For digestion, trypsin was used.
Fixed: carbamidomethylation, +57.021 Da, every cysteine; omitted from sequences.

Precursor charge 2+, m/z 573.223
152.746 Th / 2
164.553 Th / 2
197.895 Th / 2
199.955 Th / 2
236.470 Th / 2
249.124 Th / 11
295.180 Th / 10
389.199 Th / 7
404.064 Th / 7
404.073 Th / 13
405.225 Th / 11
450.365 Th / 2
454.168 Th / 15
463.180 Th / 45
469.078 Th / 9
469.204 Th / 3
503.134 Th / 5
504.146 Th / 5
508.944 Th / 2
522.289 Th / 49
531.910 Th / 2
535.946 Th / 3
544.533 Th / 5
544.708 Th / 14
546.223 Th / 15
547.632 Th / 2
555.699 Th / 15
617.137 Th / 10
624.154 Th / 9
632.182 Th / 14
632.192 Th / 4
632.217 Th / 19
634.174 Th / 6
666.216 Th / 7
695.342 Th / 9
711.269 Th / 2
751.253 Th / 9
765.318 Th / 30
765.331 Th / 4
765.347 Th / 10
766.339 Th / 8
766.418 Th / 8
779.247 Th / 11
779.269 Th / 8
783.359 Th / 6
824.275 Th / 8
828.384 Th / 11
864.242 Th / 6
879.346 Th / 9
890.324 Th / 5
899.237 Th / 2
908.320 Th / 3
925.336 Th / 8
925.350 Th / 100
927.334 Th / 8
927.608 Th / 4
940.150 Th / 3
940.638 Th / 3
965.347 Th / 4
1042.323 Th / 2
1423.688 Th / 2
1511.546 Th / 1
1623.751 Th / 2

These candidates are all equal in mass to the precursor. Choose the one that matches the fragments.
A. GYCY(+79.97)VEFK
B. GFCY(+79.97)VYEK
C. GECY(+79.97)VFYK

Option A: GYCY(+79.97)VEFK.

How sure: 98%
Marked peaks:
522.29 y4
765.32 y5
925.35 y6
463.18 y6^2+
544.71 y7^2+
624.15 b4
908.32 y6-NH3
454.17 y6-H2O^2+
404.06 internal CY(+79.97)
503.13 internal CY(+79.97)V